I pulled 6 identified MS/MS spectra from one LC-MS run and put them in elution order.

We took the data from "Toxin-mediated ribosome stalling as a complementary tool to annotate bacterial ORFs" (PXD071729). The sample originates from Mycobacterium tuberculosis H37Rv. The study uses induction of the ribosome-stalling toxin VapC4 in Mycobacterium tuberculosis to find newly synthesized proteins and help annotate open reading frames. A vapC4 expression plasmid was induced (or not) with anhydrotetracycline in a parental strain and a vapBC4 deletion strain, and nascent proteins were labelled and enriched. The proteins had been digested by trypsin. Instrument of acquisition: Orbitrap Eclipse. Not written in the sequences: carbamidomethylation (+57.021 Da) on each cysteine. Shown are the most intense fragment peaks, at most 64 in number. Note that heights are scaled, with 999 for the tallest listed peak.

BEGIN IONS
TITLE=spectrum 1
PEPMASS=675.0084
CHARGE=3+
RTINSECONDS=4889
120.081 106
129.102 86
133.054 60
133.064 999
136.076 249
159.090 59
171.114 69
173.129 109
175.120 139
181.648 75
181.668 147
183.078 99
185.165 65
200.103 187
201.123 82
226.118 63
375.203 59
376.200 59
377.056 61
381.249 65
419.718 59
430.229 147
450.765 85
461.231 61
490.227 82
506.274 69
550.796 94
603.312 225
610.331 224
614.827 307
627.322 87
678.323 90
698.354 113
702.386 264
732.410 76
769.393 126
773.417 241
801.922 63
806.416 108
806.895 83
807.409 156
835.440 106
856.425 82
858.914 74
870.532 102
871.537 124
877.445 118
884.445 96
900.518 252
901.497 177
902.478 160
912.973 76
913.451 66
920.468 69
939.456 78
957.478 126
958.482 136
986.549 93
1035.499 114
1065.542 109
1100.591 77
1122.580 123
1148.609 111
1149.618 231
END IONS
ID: DRNGLAAASTYQAVIDAER via the M+2 peak - firm
Modified residues: none | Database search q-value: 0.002 | Protein: Steroid C26-monooxygenase (cyp142, P9WPL5) | Species: Mycobacterium tuberculosis
Annotation:
136.076: imm Y
175.120: y1+
375.203: y3+
376.200: b8-H2O++
419.718: b9-H2O++
490.227: y4+
603.312: y5+
627.322: b6+
698.354: b7+
702.386: y6+
769.393: b8+
773.417: y7+
856.425: b9+
884.445: y8-NH3+
939.456: b10-H2O+
957.478: b10+
958.482: b10+ isotope

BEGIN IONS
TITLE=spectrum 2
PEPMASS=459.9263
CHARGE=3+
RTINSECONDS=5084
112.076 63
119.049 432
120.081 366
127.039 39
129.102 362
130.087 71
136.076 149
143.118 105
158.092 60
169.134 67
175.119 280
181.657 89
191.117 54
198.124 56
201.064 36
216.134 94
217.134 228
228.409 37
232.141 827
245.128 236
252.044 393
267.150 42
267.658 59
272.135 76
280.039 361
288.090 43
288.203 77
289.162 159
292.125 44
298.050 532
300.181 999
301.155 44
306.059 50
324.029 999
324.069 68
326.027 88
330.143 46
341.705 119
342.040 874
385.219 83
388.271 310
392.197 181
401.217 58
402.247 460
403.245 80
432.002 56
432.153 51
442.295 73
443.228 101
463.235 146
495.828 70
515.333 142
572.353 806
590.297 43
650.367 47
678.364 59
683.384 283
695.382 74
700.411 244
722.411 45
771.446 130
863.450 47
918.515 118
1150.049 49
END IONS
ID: SKPFFAQGLLNR - firm
Modified residues: none | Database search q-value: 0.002 | Protein: Probable phosphatase Rv3661 (Rv3661, P9WGJ1) | Species: Mycobacterium tuberculosis | Termini: one end was not made by the enzyme
Annotation:
120.081: imm F
158.092: y1-NH3+
175.119: y1+
198.124: b2-H2O+
216.134: b2+
272.135: y2-NH3+
289.162: y2+
385.219: y3-NH3+
392.197: int. PFF
402.247: y3+
443.228: b4-NH3+
463.235: int. PFFA
515.333: y4+
572.353: y5+
590.297: b5-NH3+
650.367: a6+
678.364: b6+
683.384: y6-NH3+
700.411: y6+
771.446: y7+
863.450: b8+
918.515: y8+

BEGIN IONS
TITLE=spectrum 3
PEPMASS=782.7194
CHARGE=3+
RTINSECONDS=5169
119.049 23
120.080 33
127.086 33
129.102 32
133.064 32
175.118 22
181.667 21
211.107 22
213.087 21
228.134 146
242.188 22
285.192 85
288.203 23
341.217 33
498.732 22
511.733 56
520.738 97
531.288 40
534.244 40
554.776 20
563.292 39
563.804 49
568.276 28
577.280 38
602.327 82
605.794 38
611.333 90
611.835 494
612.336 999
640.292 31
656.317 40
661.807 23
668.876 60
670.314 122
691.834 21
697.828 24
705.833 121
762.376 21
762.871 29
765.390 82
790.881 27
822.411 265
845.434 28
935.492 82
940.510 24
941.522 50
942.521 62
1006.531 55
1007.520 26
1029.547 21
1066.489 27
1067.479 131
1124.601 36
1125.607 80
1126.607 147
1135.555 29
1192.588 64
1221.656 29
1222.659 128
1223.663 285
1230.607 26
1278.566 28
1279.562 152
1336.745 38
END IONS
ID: AGFQFHHNTIGEALGYATTRPG via the M+1 peak - good
Modified residues: none | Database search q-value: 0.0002 | Protein: Epimerase family protein Rv2216 (Rv2216, P9WGP7) | Species: Mycobacterium tuberculosis
Annotation:
120.080: imm F
511.733: b9-H2O++
520.738: b9++
531.288: y5+
568.276: b10-H2O++
577.280: b10++
602.327: y6+
605.794: b11++
661.807: b12-NH3++
670.314: b12++
705.833: b13++
762.376: b14++
762.871: b14++ isotope
765.390: y7+
790.881: b15++
822.411: y8+
935.492: y9+
1006.531: y10+
1192.588: y12+

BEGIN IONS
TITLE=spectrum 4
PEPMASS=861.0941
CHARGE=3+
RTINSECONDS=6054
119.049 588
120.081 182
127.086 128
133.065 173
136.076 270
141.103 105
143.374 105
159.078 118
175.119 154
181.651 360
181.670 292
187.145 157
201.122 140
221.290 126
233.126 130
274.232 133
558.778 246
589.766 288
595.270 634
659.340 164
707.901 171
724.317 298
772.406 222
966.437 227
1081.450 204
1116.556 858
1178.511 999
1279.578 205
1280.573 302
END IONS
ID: GKDSGITLGPYLVTPDELEPYCR via the M+1 peak - good
Modified residues: only the fixed ones | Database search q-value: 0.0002 | Protein: Possible bifunctional enzyme: 2-hydroxyhepta-2,4-diene-1,7-dioate isomerase (HHDD isomerase) + cyclase/dehydrase (Rv0939, O86346) | Species: Mycobacterium tuberculosis
Annotation:
136.076: imm Y
175.119: y1+
201.122: int. VT
589.766: y9++
595.270: y4+
659.340: b7+
724.317: y5+
772.406: b8+
966.437: y7+
1081.450: y8+
1178.511: y9+
1279.578: y10+
1280.573: y10+ isotope

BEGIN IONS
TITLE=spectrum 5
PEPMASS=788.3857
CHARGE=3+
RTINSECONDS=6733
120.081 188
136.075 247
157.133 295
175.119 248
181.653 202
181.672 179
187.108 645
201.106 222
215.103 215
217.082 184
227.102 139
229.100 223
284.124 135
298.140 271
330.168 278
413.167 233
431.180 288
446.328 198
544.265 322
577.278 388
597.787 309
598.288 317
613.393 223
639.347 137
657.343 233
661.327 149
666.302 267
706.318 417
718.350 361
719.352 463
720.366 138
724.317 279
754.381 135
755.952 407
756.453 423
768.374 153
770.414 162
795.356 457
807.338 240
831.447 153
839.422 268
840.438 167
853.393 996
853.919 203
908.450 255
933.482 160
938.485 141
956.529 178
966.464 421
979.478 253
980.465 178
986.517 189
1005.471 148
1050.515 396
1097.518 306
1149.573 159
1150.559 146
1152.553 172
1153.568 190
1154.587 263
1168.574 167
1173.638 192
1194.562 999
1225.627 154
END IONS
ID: AIDPNSIGAVTEPMLFEWTDR via the M+1 peak - firm
Modified residues: none | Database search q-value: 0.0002 | Protein: 3-hydroxyacyl-thioester dehydratase Y (htdY, I6YBZ8) | Species: Mycobacterium tuberculosis
Annotation:
120.081: imm F
157.133: a2+
175.119: y1+
330.168: int. VTE
577.278: y4+
597.787: y9++
598.288: b6+
706.318: y5+
768.374: b8+
839.422: b9+
853.393: y6+
938.485: b10+
966.464: y7+
1097.518: y8+
1150.559: b12-H2O+
1168.574: b12+
1194.562: y9+

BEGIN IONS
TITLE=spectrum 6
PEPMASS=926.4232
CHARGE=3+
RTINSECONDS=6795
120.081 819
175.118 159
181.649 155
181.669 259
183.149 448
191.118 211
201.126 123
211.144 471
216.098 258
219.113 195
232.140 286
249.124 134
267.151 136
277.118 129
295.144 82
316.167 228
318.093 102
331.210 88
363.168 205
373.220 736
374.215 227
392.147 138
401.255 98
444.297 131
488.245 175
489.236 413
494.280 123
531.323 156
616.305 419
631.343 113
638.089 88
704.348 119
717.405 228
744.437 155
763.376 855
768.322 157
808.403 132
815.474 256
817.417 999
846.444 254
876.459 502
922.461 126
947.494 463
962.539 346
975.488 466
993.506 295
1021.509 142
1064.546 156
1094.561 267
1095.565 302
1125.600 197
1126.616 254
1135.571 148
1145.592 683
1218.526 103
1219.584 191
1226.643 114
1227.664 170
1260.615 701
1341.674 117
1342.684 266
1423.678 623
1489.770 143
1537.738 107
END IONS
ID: FEDIQAHYDVSDDFFALFQDPTR via the M+1 peak - firm
Modified residues: none | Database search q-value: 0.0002 | Protein: Hydroxymycolate synthase MmaA4 (mmaA4, Q79FX8) | Species: Mycobacterium tuberculosis
Annotation:
120.081: imm F
175.118: y1+
249.124: a2+
277.118: b2+
318.093: int. SDD
373.220: y3+
392.147: b3+
488.245: y4+
616.305: y5+
763.376: y6+
768.322: b13++
876.459: y7+
947.494: y8+
1094.561: y9+
1095.565: y9+ isotope
1218.526: b10+